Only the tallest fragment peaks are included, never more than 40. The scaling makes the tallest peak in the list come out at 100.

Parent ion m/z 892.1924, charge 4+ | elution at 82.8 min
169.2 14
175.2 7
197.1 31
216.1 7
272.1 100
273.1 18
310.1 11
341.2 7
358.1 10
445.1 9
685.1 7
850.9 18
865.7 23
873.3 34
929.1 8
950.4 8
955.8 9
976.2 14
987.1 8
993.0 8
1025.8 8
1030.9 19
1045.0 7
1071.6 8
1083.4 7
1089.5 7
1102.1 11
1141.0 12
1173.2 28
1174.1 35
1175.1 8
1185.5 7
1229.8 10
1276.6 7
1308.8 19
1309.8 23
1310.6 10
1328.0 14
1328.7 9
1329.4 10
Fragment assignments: y2 at 272.1, y22 2+ at 1308.8, y17-H2O 2+ at 1030.9, y25 3+ at 976.2, b3 at 358.1, b4 at 445.1, b9 or b25 3+ at 950.4, b3-NH3 at 341.2, y1 at 175.2
Interpretation: DNQSPVPVIPPMDPVDRQIEFM[+15.9949]PTKAPYDPR (60%) or DNQSPVPVIPPM[+15.9949]DPVDRQIEFMPTKAPYDPR (30%)
These differ only in where the modification sits.
From protein: acetyl-CoA carboxylase (LOC108715603, A0A1L8HZX3)
Organism: Xenopus laevis

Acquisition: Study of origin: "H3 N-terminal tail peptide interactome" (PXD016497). The sample originates from Xenopus laevis. Recorded for this sample: material: egg extract; extract: biotinylated H3.3 N-terminal tail peptide pull-down, streptavidin beads. Enzyme: trypsin. Recorded with HCD fragmentation (instrument: Orbitrap Fusion). Low-resolution MS/MS; allow 0.5 m/z on fragment masses.